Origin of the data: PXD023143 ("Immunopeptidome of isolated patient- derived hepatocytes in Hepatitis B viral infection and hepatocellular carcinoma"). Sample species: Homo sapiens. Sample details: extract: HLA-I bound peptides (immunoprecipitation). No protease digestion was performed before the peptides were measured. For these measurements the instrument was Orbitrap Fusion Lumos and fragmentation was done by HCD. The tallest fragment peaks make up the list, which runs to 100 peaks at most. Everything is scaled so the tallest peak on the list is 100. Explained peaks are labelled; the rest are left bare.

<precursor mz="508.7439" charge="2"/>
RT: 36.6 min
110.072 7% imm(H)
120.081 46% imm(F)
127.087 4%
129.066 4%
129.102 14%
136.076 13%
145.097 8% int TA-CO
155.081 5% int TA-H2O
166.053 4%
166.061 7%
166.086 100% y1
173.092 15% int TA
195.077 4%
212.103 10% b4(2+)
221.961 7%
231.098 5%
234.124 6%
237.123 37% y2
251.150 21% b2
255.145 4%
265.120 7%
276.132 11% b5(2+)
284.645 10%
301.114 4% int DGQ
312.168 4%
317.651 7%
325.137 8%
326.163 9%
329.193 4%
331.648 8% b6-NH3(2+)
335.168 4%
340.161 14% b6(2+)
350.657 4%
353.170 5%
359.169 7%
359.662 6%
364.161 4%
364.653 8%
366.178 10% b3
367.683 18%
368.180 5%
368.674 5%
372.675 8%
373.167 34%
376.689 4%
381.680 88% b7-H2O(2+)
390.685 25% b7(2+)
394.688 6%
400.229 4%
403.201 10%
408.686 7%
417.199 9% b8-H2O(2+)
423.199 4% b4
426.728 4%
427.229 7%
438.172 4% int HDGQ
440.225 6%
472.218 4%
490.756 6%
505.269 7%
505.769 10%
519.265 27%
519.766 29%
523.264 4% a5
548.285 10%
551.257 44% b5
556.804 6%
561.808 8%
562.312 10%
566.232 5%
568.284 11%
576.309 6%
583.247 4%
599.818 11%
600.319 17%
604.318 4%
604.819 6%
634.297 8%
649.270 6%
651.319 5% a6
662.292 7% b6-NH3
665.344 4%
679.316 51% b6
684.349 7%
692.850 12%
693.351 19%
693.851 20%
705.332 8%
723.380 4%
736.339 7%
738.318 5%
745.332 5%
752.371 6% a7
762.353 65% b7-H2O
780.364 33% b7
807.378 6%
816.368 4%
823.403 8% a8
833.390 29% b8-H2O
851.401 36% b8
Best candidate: IHDGQQTAF (0.99)
Mods: none; Elemental formula: C44H65N13O15; Monoisotopic mass: 1015.4723 Da; Error: +0.9 ppm; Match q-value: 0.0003; From protein: LLGL scribble cell polarity complex component 2 (LLGL2, Q6P1M3); Location: 318-326; Order not fixed by the main ion series: I1-H2